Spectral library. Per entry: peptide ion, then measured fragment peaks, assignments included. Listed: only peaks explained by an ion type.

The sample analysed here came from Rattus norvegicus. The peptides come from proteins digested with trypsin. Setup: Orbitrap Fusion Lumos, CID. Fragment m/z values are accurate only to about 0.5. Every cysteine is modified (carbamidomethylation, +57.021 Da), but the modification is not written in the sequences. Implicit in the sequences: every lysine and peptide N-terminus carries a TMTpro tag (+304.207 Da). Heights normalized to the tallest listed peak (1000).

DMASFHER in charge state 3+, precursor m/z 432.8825
420.3: 1000 <b1>; 426.9: 800 <parent-H2O³⁺>; 441.2: 662 <y3>; 675.3: 652 <y5>; 551.3: 631 <b2>
622.3: 479 <b3>; 588.3: 468 <y4>; 338.1: 348 <y5²⁺>; 304.2: 346 <y2>; 294.7: 320 <y4²⁺>
221.2: 289 <y3²⁺>; 709.4: 289 <b4>; 421.4: 259 <b1+i>; 175.2: 230 <y1>; 691.3: 223 <b4-H2O>
373.8: 217 <y6²⁺>; 676.3: 170 <y5+i>; 497.3: 161 <b6²⁺>; 442.2: 161 <y3+i>; 552.2: 129 <b2+i>
746.4: 126 <y6>
How sure: confident